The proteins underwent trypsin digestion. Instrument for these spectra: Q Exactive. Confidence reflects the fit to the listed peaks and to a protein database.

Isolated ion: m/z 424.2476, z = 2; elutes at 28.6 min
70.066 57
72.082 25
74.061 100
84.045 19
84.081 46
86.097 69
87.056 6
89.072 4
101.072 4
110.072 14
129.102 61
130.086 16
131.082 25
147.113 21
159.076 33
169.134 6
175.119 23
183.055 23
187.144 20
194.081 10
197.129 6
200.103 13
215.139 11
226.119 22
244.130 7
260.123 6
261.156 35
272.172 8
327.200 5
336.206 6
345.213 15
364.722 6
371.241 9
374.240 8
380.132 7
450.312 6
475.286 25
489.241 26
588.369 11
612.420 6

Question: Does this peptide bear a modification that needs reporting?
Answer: No reportable modification.

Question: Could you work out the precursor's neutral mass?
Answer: Taking the proton mass 1.00728 off the m/z and then multiplying by 2 gives 846.481 Da.

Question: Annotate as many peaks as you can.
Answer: y1 +K = 147.113, y2 +N = 261.156, y3 +L = 374.240, y4 +T = 475.286, y5 +L = 588.369, y6²⁺ +T = 345.213, b2 +TG = 159.076, b3 +T = 260.123, y1-H2O = 129.102, y1-NH3 = 130.086, y2-NH3 = 244.130, y6-H2O²⁺ = 336.206, y7-H2O²⁺ = 364.722, a1 = 74.061, a2 = 131.082, TL-CO internal = 187.144, TL-H2O internal = 197.129, TL internal = 215.139, immonium K-NH3 = 84.081, immonium L/I = 86.097, immonium N = 87.056

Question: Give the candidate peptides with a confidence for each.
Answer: TGTLTLNK
Posterior probability: 99%
Alternative assignments: n/a

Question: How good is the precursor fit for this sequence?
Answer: A theoretical m/z of 424.2478 puts the error at -0.5 ppm.

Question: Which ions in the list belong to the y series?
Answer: y1, y2, y3, y4, y5 and y6.

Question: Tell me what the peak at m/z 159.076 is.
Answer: Ion b2 is the peak at m/z 159.076: the first 2 residues (TG), charge 1+.

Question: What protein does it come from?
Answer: ATPase 2, plasma membrane-type (AHA2, P19456), residues 331 to 338 (shared; other genes: 35).